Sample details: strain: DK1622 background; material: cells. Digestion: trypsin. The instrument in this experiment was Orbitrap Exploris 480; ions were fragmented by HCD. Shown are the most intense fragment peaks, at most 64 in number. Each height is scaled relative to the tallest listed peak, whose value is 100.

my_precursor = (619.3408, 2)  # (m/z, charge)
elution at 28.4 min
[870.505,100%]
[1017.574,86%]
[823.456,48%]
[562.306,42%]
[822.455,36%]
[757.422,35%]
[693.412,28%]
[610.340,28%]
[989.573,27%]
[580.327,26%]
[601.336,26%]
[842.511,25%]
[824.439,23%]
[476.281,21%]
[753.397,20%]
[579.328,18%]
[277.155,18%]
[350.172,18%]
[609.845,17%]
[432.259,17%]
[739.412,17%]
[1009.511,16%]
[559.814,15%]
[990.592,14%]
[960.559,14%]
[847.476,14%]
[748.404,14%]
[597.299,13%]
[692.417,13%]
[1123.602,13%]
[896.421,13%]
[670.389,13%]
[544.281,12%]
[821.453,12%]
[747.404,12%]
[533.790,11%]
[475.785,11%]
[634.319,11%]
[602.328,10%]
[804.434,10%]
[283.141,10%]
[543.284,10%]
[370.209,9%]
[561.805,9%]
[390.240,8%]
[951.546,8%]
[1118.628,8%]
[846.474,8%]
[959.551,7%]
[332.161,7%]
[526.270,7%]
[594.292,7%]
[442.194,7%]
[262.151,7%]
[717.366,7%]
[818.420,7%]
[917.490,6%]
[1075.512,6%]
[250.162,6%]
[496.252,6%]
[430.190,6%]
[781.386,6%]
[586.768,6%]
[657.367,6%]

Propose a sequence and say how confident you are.
RLLTGESLFTT (prob. 0.98)

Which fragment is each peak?
350.172 is y3-H2O; 370.209 is b7-H2O++; 559.814 is b10++; 610.340 is precursor-H2O++; 670.389 is b6; 739.412 is b7-H2O; 757.422 is b7; 842.511 is a8; 870.505 is b8; 989.573 is a9; 1017.574 is b9; 1118.628 is b10

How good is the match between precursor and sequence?
The theoretical value, m/z 619.3430, yields a relative error of -3.5 ppm.

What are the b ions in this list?
b6, b7, b8, b9 and b10.

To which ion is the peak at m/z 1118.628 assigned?
That's b10 at m/z 1118.628, in other words the first 10 residues (RLLTGESLFT), charge 1+.